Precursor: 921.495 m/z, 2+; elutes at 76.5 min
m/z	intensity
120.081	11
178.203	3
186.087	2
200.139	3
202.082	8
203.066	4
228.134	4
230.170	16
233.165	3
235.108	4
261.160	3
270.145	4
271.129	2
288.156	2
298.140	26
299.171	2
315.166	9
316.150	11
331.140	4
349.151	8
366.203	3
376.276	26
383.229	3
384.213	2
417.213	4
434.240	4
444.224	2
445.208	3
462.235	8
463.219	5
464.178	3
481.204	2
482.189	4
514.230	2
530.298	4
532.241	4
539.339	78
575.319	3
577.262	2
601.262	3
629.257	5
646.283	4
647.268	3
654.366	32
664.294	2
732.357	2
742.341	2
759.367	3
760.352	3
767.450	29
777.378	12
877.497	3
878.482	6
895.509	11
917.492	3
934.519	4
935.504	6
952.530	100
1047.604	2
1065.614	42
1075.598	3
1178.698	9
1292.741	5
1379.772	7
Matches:
* DSIFSNLIGQLDYK[TMT6plex], secure, 99%
PTMs: a TMT 6/10/11-plex tag on K14 | Chemical formula: C81[13C]4H133N18[15N]O26 | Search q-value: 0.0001 | Protein: Trifunctional enzyme subunit alpha, mitochondrial (Hadha, Q8BMS1) | Protein's organism: Mus musculus | Residues whose order the peaks leave open: D1-S2
Peaks accounted for:
120.081	11	imm. F
178.203	3	?
186.087	2	internal GQ
200.139	3	internal NL-CO
202.082	8	internal SN
203.066	4	b2
228.134	4	internal NL
230.170	16	cleaved tag
233.165	3	internal IF-CO
235.108	4	internal FS
261.160	3	internal IF
270.145	4	?
271.129	2	?
288.156	2	a3
298.140	26	b3-H2O
299.171	2	internal IGQ
315.166	9	internal SNL
316.150	11	b3
331.140	4	internal FSN-H2O
349.151	8	internal FSN
366.203	3	?
376.276	26	y1
383.229	3	?
384.213	2	?
417.213	4	?
434.240	4	?
444.224	2	?
445.208	3	b4-H2O
462.235	8	internal IFSN
463.219	5	b4
464.178	3	?
481.204	2	?
482.189	4	?
514.230	2	?
530.298	4	?
532.241	4	b5-H2O
539.339	78	y2
575.319	3	?
577.262	2	?
601.262	3	?
629.257	5	?
646.283	4	b6-H2O
647.268	3	b6-NH3
654.366	32	y3
664.294	2	b6
732.357	2	?
742.341	2	?
759.367	3	b7-H2O
760.352	3	b7-NH3
767.450	29	y4
777.378	12	b7
877.497	3	y5-H2O
878.482	6	y5-NH3
895.509	11	y5
917.492	3	?
934.519	4	y6-H2O
935.504	6	y6-NH3
952.530	100	y6
1047.604	2	y7-H2O
1065.614	42	y7
1075.598	3	?
1178.698	9	y8
1292.741	5	y9
1379.772	7	y10

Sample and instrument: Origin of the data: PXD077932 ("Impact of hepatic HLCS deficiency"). Sample organism: Mus musculus. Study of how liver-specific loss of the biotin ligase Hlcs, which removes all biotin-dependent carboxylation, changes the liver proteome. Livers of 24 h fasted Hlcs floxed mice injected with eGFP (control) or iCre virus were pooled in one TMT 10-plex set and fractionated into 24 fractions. Conditions of this sample: run type: fraction series; material: liver; genotype: Hlcs floxed; time: 24 h fasted; tmt mix: eGFP-injected control and iCre-injected Hlcs liver knockout; fraction: 7. The sample was digested using trypsin. Instrument and fragmentation method: Orbitrap Fusion Lumos, HCD.